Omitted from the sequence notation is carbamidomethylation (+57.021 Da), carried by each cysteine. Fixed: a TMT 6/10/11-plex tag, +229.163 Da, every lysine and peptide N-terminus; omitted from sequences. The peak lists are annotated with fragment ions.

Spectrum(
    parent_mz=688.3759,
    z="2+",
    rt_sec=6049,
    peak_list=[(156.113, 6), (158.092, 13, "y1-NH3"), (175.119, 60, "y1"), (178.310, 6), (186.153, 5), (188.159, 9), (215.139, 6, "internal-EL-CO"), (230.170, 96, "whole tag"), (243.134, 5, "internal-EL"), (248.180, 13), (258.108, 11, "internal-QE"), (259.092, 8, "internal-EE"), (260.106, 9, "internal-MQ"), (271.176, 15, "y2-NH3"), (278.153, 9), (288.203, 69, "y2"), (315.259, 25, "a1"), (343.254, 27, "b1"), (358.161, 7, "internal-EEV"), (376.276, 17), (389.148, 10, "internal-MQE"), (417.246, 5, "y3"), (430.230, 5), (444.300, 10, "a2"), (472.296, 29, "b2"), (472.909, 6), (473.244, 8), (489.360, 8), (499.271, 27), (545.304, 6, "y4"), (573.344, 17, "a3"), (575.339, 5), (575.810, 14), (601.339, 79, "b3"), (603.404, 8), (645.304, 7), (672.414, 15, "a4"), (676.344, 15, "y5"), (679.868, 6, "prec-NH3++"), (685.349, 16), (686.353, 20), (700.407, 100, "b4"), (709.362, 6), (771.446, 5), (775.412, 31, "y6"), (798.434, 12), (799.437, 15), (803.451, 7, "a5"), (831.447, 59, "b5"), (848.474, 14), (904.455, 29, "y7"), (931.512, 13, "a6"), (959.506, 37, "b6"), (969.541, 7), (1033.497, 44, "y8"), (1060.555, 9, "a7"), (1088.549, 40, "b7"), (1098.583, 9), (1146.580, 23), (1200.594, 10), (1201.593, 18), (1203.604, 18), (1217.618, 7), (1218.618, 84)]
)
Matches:
1. LEEVMQELR [0.99]
Mods: only the fixed ones; Monoisotopic mass: 1374.7380 Da; Error: -0.5 ppm; Matched intensity: 69%; Cleavages seen: 8 of 8; Measured neutral mass: 1374.737 Da

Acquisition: Origin (species): Mus musculus. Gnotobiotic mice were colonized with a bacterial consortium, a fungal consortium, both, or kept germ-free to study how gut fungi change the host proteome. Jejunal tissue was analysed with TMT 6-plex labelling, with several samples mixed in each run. Conditions of this sample: material: jejunal tissue. The sample was digested using trypsin. Which instrument and fragmentation? Orbitrap Fusion Lumos and HCD.